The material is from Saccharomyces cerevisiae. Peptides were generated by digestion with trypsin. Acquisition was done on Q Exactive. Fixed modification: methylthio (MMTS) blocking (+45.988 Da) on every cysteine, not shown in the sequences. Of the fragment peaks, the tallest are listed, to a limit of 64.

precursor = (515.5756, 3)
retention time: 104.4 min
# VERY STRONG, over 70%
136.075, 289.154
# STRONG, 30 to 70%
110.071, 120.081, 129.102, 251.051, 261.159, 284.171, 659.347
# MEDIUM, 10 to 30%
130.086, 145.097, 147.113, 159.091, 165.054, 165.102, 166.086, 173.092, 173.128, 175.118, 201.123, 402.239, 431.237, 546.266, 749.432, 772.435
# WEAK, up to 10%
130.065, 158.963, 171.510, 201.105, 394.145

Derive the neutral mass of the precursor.
Result 1543.705 Da; calc: (m/z − 1.00728) × 3.

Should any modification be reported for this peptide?
Yes. The peptide carries the following: oxidation on M2 and oxidation on M3.

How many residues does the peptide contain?
Number of residues: 12.

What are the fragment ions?
- 147.113: y1
- 284.171: y2
- 431.237: y3
- 546.266: y4
- 659.347: y5
- 772.435: y6
- 394.145: b3
- 129.102: y1-H2O
- 130.086: y1-NH3
- 110.071: imm H
- 120.081: imm F
- 136.075: imm Y

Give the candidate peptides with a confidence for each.
VM[Oxidation]M[Oxidation]YSEILDFHK
Estimated probability: 0.99

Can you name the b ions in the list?
b3.

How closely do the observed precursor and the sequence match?
Calculated m/z: 515.5756; error: -0.1 ppm.

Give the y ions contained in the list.
y1, y2, y3, y4, y5 and y6.